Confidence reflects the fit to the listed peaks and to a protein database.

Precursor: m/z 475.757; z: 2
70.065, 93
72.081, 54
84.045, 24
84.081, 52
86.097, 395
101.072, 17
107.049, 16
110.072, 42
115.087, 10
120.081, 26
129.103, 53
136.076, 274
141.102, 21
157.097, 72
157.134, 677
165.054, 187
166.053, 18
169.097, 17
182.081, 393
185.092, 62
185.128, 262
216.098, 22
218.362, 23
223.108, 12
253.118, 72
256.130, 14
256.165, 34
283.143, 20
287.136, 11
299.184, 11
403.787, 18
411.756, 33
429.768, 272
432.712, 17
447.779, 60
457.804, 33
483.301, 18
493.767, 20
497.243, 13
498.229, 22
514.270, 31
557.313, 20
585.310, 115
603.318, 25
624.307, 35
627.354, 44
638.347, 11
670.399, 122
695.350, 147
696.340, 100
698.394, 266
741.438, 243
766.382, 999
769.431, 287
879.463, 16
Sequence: ALAARSGAAY (firm)
Mods: none | Formula: C41H67N13O13 | Matched intensity: 73% | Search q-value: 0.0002 | Protein: Tetraspanin-10 (TSPAN10, Q9H1Z9) | Residues: 318-327 | Protein's organism: Homo sapiens | Precursor neutral mass: 949.499 Da | Order taken from the database: S6-G7
Fragment assignments:
86.097: immonium L/I
136.076: immonium Y
157.134: a2+
182.081: y1+
185.128: b2+
216.098: int(SGA)
253.118: y2+
256.165: b3+
287.136: int(SGAA)
299.184: int(AAR)
483.301: b5+
624.307: y6+
627.354: b7+
670.399: a8+
695.350: y7+
698.394: b8+
741.438: a9+
766.382: y8+
769.431: b9+
879.463: y9+

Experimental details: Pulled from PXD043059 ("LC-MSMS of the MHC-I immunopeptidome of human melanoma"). This sample is of Homo sapiens origin. Experimental condition: extract: MHC class I immunoprecipitated peptides. Data were acquired on peptides that had not been treated with a protease. Instrument for these spectra: orbitrap.